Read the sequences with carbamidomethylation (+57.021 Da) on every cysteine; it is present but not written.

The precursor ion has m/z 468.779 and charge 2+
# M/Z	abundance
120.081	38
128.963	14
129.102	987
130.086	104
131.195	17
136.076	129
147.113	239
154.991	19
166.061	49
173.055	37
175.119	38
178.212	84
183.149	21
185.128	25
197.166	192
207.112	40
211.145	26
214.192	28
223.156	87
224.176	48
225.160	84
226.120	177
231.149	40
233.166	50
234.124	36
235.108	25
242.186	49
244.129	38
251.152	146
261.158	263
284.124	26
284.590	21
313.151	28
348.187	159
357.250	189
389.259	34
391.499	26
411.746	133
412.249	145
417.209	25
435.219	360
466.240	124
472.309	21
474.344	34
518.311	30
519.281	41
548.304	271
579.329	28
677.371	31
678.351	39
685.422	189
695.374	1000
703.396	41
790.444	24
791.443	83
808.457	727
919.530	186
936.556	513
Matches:
1. KLFLSSNK (0.99)
Formula: C43H73N11O12; Theoretical neutral mass: 935.5440 Da; Intensity explained: 66%; Measured neutral mass: 935.543 Da; Residues whose order the peaks leave open: none
Assigned peaks: 147.113 (y1); 261.158 (y2); 348.187 (y3); 435.219 (y4); 548.304 (y5); 695.374 (y6); 808.457 (y7); 242.186 (b2); 389.259 (b3); 790.444 (b7); 129.102 (y1-H2O); 130.086 (y1-NH3); 244.129 (y2-NH3); 417.209 (y4-H2O); 678.351 (y6-NH3); 224.176 (b2-H2O); 225.160 (b2-NH3); 214.192 (a2); 936.556 (precursor); 120.081 (immonium F)

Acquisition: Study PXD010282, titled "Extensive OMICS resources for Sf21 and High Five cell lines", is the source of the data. The study covers Spodoptera frugiperda and Trichoplusia ni. Experimental condition: strain: High Five; material: cells; extract: tryptic peptides, high pH reversed-phase prefractionated; method: MaxQuant Andromeda peak list, HCD FTMS. Digestion of the proteins employed trypsin. Fragment peaks have been charge-reduced to 1+ wherever their charge could be determined.